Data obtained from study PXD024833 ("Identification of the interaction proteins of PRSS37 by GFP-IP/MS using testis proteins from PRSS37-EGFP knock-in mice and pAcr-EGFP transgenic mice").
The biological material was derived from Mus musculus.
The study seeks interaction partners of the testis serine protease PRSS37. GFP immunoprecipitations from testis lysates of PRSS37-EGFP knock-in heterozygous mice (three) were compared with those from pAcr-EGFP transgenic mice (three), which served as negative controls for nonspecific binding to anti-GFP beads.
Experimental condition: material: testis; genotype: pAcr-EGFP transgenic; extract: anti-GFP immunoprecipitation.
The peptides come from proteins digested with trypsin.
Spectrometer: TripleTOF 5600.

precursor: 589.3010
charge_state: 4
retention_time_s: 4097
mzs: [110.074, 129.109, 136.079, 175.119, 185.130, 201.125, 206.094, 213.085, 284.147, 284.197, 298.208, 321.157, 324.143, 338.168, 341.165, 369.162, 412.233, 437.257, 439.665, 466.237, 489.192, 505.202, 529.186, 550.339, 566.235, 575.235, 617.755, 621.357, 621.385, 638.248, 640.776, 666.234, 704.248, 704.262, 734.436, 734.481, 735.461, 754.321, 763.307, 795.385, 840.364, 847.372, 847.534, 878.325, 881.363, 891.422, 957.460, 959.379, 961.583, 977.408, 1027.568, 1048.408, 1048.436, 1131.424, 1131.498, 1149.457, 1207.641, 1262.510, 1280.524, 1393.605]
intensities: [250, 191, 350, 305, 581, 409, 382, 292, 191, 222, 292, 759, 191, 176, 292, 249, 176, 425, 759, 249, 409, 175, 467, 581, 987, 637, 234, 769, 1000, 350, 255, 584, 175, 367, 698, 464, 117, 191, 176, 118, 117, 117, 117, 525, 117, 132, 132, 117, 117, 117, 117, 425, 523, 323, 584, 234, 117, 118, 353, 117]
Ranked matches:
1) SSGHC[Carbamidomethyl]HPDVATMLNILALVYR (confident)
PTMs: carbamidomethylation on C5
Molecular formula: C102H164N30O30S2
Calculated mass: 2353.1671 Da
Precursor mass error: +3.3 ppm
Share of listed intensity explained: 50%
From protein: Kinesin light chain 3 (Klc3, Q91W40)
Protein's organism: Mus musculus
Ion assignments: 566.235 is b11-18^2 | 321.157 is y2-17 | 439.665 is b8^2 | 575.235 is b11^2 | 666.234 is b6 | 185.130 is int(LA) | 550.339 is y4 | 878.325 is b8 | 1048.436 is b10 | 529.186 is b5 | 437.257 is y3 | 489.192 is b9^2 | 1280.524 is b12 | 638.248 is a6 | 175.119 is y1 | 213.085 is int(PD) | 1149.457 is b11 | 284.197 is int(ALV) | 754.321 is b14^2 | 763.307 is b7 | 1262.510 is b12-18 | 847.534 is y7 | 959.379 is b9-18 | 961.583 is y8 | 977.408 is b9 | 1393.605 is b13